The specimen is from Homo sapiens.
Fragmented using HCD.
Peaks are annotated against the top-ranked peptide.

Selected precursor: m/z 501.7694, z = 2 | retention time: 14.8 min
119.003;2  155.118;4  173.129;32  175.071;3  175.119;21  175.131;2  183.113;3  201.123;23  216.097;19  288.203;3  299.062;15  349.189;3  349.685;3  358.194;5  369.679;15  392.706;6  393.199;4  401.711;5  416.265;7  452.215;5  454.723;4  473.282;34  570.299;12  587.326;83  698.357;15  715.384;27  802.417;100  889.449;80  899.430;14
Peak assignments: 802.417 = y7; 587.326 = y5; 889.449 = y8; 473.282 = y4; 173.129 = a2; 715.384 = y6; 201.123 = b2; 175.119 = y1; 216.097 = internal SQ; 698.357 = y6-NH3; 570.299 = y5-NH3; 416.265 = y3; 392.706 = y7-H2O++; 401.711 = y7++; 358.194 = y6++; 393.199 = y7-NH3++; 349.685 = y6-NH3++; 183.113 = b2-H2O; 175.071 = internal SS; 288.203 = y2
Leading candidate: LSSQNGQLR [0.99]
Modifications: none | Chemical formula: C40H71N15O15 | Theoretical neutral mass: 1001.5254 Da | Precursor error: -1.2 ppm | Share of listed intensity explained: 89% | Species: Homo sapiens | Neutral mass: 1001.524 Da